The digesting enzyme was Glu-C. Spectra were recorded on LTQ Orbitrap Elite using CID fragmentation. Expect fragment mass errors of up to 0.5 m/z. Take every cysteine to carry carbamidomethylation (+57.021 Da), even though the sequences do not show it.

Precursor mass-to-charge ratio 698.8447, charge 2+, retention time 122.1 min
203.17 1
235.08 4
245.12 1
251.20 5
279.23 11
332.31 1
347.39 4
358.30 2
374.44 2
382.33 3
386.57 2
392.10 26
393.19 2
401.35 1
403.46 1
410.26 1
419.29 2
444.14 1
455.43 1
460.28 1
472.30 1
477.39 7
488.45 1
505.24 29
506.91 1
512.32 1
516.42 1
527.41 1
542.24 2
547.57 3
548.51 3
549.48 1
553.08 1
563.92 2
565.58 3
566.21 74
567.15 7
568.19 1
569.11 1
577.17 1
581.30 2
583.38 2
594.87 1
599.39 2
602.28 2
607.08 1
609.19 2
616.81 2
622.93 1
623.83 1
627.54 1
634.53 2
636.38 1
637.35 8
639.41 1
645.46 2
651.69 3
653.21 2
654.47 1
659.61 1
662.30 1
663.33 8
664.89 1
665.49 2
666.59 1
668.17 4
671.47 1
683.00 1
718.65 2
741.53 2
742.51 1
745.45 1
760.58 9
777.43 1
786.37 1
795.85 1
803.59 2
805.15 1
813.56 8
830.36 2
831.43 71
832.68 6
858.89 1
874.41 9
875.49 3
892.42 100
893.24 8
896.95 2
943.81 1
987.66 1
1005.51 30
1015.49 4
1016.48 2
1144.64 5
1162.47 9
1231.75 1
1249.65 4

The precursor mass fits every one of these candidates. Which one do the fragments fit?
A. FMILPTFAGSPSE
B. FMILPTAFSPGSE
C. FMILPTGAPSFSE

C, peptide FMILPTGAPSFSE. Matched b and y ions by option: 13 for A, 11 for B and 16 for C.

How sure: 99%
Ions assigned:
ion	m/z
y2+ +SE	235.08
y3+ +F	382.33
y5+ +PS	566.21
y6+ +A	637.35
y9+ +PTG	892.42
y10+ +L	1005.51
b2+ +FM	279.23
b3+ +I	392.10
b4+ +L	505.24
b7+ +PTG	760.58
b8+ +A	831.43
b10+ +PS	1015.49
b11+ +F	1162.47
y9-H2O+	874.41
b8-H2O+	813.56
b11-H2O+	1144.64
a2+	251.20
a4+	477.39
b3+ iso1	393.19
y5+ iso1	567.15
y9-H2O+ iso1	875.49
y9+ iso1	893.24
b10+ iso1	1016.48